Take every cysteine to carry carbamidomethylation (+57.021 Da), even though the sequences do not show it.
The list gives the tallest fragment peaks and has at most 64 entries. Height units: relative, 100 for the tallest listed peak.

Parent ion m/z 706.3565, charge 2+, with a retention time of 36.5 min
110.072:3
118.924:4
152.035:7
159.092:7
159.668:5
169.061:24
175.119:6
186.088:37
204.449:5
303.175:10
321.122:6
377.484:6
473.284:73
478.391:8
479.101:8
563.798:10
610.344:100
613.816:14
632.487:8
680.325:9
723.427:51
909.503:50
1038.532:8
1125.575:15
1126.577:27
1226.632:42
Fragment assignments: {"110.072": "Imm-H", "159.092": "Imm-W", "169.061": "b2-NH3", "175.119": "y1", "186.088": "b2", "303.175": "y2", "473.284": "y4", "610.344": "y5", "613.816": "y10++", "723.427": "y6", "909.503": "y7", "1125.575": "y9", "1226.632": "y10"}
Shortlist:
* GQTSEWIHGIQR (0.99)
PTMs: none
Elemental formula: C61H94N20O19

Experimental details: The sample comes from Homo sapiens. Tandem mass spectra were obtained by HCD.